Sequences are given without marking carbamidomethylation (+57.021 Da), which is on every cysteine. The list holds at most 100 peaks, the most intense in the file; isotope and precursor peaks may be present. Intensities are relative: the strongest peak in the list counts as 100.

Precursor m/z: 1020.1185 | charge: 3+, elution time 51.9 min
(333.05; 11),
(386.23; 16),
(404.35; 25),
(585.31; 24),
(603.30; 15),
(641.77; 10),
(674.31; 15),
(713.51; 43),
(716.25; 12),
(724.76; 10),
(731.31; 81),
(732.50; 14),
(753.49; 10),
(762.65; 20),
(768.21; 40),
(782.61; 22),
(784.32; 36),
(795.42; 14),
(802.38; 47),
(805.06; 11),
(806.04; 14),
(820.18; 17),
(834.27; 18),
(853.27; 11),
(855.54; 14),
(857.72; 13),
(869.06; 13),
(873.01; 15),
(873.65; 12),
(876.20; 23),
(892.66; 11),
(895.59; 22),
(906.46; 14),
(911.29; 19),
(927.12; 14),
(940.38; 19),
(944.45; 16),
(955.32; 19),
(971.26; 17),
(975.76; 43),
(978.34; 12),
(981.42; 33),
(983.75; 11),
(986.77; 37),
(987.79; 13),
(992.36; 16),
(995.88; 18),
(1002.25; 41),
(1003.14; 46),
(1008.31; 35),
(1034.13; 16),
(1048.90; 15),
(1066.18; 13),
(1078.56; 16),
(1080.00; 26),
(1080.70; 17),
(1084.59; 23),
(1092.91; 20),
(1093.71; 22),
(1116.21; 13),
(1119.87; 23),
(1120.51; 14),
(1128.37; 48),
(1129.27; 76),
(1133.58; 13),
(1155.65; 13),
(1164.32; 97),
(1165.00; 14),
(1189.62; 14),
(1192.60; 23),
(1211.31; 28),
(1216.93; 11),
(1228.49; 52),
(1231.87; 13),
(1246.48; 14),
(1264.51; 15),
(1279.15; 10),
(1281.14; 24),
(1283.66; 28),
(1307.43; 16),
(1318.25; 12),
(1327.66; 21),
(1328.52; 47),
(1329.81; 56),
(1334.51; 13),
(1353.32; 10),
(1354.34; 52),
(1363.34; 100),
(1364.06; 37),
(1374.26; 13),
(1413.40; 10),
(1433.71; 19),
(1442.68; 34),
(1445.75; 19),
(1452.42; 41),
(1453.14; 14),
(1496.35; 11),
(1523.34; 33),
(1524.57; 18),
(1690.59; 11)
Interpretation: SQS(ph)PSAQATAAMAAVASSCGEAAAAGAQAAGTR - 60% or S(ph)QSPSAQATAAMAAVASSCGEAAAAGAQAAGTR - 20% or SQSPS(ph)AQATAAMAAVASSCGEAAAAGAQAAGTR - 15%
The doubt is over which residue is modified.
Taxon: Mus musculus
Labelled peaks under the best match: y3 at 333.05, y6 at 603.30, y7 at 674.31, y8 at 731.31, y9 at 802.38, y11 at 944.45, y16^2 at 724.76, y17^2 at 768.21, y19^2 at 853.27, y28^2 at 1246.48, b12 at 1211.31, b14 at 1353.32, b15 at 1452.42, b16 at 1523.34, b17^2 at 806.04, b24^2 at 1129.27, b25^2 at 1164.32, b27^2 at 1228.49, b29^2 at 1328.52, b30^2 at 1363.34, b32^2 at 1442.68, b8-NH3 at 820.18, b10-H3PO4 at 911.29, b16-H3PO4^2 at 713.51, b22-H2O^2 at 1048.90, b24-H3PO4^2 at 1080.00, b29-H3PO4^2 at 1279.15, b32-H2O^2 at 1433.71, b30-H2O^2 or b15-H3PO4 at 1354.34, y8 M+1 at 732.50

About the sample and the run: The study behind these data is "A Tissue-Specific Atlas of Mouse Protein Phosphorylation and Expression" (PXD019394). Sample: Mus musculus. Sample details: run type: fraction series; material: testis; extract: phosphopeptides, SCX-IMAC enrichment; fraction: 3. The digest was prepared with trypsin. Mass spectrometer: LTQ Orbitrap. Fragmentation method: CID. Fragments were measured at unit resolution, so match them within 0.5 m/z.